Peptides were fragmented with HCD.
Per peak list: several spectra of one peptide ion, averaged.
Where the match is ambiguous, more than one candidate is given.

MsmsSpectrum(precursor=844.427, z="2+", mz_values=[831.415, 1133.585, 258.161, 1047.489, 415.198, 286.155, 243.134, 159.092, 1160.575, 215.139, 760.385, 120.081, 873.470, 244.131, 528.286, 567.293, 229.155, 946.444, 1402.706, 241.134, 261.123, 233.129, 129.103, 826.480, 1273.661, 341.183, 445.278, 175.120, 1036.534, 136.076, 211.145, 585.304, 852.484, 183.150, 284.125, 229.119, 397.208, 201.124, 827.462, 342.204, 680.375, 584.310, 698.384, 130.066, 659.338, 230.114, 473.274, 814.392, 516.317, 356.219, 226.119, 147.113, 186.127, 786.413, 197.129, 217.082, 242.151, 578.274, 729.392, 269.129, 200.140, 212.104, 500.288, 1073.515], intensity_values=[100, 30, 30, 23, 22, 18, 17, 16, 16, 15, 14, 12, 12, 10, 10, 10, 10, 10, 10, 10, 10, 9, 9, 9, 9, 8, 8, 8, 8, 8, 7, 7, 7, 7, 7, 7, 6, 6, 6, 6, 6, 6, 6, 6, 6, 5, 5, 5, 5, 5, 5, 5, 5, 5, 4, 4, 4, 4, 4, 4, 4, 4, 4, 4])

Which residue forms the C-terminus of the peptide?
Arginine, R.

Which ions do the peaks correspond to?
159.09 imm(W), 175.12 y1, 197.13 internal LT-H2O, 201.12 internal VE-CO, 215.14 internal LT, 217.08 internal TD, 229.12 internal VE, 243.13 internal EL, 258.16 a2, 286.16 b2, 342.20 internal VEL, 356.22 internal ELL, 415.20 b3, 500.29 a4, 528.29 b4, 578.27 y5, 659.34 y6-H2O, 814.39 y8-NH3, 831.42 y8, 946.44 y9, 1047.49 y10, 1160.58 y11, 1273.66 y12, 1402.71 y13

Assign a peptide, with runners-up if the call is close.
* WVELLTDPGVNGMTR 99%

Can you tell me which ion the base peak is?
The identity of the m/z 831.415 peak is y8: the last 8 residues (PGVNGMTR), charge 1+.

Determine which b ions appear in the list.
b2, b3 and b4.

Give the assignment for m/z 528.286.
It is b4 at m/z 528.286: the first 4 residues (WVEL), charge 1+.

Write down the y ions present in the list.
y1, y5, y8, y9, y10, y11, y12 and y13.